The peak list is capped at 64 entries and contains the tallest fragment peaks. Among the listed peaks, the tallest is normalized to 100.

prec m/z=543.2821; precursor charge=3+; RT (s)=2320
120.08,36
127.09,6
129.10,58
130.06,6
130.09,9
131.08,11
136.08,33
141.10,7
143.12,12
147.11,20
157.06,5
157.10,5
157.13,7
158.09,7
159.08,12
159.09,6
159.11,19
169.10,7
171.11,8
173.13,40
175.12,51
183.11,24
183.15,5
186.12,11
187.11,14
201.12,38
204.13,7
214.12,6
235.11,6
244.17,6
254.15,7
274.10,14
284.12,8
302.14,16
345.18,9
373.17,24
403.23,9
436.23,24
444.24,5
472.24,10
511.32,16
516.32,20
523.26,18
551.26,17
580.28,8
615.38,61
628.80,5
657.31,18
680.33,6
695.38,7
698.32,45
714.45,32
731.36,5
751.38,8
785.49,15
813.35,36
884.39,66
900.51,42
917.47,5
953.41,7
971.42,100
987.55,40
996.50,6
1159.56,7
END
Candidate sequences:
1) GVNVVYDSVGKDTFK	90%
Modifications: none; Molecular formula: C73H114N18O24; Monoisotopic mass: 1626.8253 Da; Backbone bonds with an ion: 5 of 14; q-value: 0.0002; Neutral mass: 1626.824 Da
Interpreted peaks: y1 at 147.11, y6 at 695.38, y9 at 996.50, y10 at 1159.56, y10^2 at 580.28, b2 at 157.10, y1-NH3 at 130.09, a2 at 129.10, F immonium at 120.08, Y immonium at 136.08
Apparently also in the isolation window: VSDAVVLIDR, 2+, precursor 543.81. Ions: y1 at 175.12, b2 at 187.11, b3 at 302.14, b4 at 373.17, y3 at 403.23, b5 at 472.24, y5 at 615.38, y6 at 714.45, y7 at 785.49, y8 at 900.51, y9 at 987.55

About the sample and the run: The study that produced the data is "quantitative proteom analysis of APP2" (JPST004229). Source organism: Arabidopsis thaliana. The peptides come from proteins digested with trypsin. Instrument = Orbitrap Exploris 480; fragmentation = HCD.